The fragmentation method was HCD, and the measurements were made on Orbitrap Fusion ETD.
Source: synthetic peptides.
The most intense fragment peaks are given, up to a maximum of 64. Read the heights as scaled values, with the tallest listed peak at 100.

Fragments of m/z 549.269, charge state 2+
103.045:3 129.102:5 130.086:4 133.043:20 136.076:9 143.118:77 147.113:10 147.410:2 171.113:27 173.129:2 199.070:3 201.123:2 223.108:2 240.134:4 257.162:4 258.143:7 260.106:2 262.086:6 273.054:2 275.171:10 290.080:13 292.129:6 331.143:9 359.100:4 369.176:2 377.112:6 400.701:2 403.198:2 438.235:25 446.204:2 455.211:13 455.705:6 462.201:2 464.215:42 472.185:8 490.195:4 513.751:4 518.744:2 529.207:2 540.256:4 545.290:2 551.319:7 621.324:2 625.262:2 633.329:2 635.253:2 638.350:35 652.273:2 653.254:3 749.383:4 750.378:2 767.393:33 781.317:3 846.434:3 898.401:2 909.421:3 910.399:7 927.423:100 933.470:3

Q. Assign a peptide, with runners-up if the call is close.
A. {"AVC[Carbamidomethyl]ESIYQK": "99%"}

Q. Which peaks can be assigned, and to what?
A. 927.42: y7, 143.12: a2, 464.22: y7++, 638.35: y5, 767.39: y6, 171.11: b2, 438.24: y3, 133.04: imm(C(cam)), 455.21: y7-H2O++, 290.08: int C[Carbamidomethyl]E, 275.17: y2, 147.11: y1, 136.08: imm(Y), 331.14: b3, 551.32: y4, 910.40: y7-NH3, 258.14: y2-NH3, 262.09: int C[Carbamidomethyl]E-CO, 292.13: int YQ, 377.11: int C[Carbamidomethyl]ES, 455.71: y7-NH3++, 129.10: y1-H2O, 490.20: int C[Carbamidomethyl]ESI, 359.10: int C[Carbamidomethyl]ES-H2O, 749.38: y6-H2O, 513.75: y8++, 257.16: y2-H2O, 130.09: y1-NH3, 909.42: y7-H2O, 750.38: y6-H2O iso1, 260.11: int VC[Carbamidomethyl], 173.13: int SI-CO, 529.21: b5-H2O, 621.32: y5-NH3, 201.12: int SI